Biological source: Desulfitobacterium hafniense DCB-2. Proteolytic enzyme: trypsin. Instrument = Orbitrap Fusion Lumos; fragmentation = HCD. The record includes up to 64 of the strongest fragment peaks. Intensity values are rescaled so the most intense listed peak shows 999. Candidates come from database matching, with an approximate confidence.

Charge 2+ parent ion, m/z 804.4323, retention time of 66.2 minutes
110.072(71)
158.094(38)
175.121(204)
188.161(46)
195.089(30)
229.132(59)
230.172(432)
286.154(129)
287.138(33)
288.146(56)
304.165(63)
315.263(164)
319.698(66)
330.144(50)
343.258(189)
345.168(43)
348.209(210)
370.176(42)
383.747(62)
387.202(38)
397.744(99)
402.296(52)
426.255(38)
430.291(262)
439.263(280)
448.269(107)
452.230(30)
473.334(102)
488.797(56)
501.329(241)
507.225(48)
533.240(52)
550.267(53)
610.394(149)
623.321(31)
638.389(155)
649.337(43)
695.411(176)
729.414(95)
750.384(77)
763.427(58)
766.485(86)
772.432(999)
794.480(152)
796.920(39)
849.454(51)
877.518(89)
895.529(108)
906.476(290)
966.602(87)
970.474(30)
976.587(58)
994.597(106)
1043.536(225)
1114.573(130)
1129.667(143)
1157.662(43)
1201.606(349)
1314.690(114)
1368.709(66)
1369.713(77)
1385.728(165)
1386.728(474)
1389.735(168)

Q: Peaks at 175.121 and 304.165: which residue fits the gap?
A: It works out to 129.044, which fits glutamate (E) (residue mass 129.043).

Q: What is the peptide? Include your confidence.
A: (+229.16)-LSAHGVTVYM(+15.99)ER
P(correct): 0.99

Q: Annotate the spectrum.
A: y(1) +R (175.121), y(2) +E (304.165), y(8) (970.474), b(1) +(+229.16)-L (343.258), b(2) +S (430.291), b(3) +A (501.329), b(4) +H (638.389), b(5) +G (695.411), b(6) +V (794.480), b(6)++ (397.744), b(7) +T (895.529), b(7)++ (448.269), b(8) +V (994.597), b(9) +Y (1157.662), y(1)-NH3 (158.094), y(2)-H2O (286.154), y(2)-NH3 (287.138), y(3)-CH4SO (387.202), y(4)-CH4SO (550.267), y(5)-CH4SO (649.337), y(6)-CH4SO (750.384), y(7)-CH4SO (849.454), y(8)-CH4SO (906.476), y(9)-CH4SO (1043.536), y(10)-CH4SO (1114.573), y(11)-CH4SO (1201.606), b(7)-H2O (877.518), b(7)-H2O++ (439.263), b(8)-H2O (976.587), b(8)-H2O++ (488.797), a(1) (315.263), a(2) (402.296), a(3) (473.334), a(4) (610.394), a(6) (766.485), a(8) (966.602), a(9) (1129.667), parent-CH4SO++ (772.432), immonium H (110.072), whole tag (230.172)

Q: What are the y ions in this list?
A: y1, y2 and y8.

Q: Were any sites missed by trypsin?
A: Zero missed sites.